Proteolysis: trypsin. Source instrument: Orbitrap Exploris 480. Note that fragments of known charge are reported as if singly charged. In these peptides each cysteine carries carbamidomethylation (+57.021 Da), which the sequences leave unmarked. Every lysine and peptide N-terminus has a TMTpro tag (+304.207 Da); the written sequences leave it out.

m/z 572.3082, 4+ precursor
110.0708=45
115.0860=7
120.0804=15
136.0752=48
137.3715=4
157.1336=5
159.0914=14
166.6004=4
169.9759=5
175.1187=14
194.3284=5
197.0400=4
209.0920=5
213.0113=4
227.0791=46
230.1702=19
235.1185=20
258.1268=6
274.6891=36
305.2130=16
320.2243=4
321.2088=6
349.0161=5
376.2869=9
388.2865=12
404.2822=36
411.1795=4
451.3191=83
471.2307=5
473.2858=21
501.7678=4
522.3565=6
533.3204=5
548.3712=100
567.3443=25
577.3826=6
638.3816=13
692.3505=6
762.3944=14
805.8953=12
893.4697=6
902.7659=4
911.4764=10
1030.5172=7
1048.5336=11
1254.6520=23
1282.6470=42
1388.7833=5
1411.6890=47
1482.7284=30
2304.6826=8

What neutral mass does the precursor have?
2285.204 Da, where the mass equals 4 times (m/z − 1.00728).

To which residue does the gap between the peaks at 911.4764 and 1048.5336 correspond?
That is a gap of 137.0572, so it matches histidine (H) (residue mass 137.0589).

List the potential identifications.
VYAEGSHPHEAQQPK [secure, 99%]

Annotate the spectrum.
110.0708 Imm-H | 136.0752 Imm-Y | 235.1185 internal HP | 274.6891 y2²⁺ | 305.2130 cleaved tag | 376.2869 a1 | 404.2822 b1 | 451.3191 y1 | 471.2307 b10³⁺ | 548.3712 y2 | 567.3443 b2 | 638.3816 b3 | 805.8953 b12²⁺ | 893.4697 b6-H2O | 911.4764 b6 | 1030.5172 b7-H2O | 1048.5336 b7 | 1254.6520 a9 | 1282.6470 b9 | 1411.6890 b10 | 1482.7284 b11

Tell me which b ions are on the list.
b1, b2, b3, b6, b7, b9, b10, b11 and b12.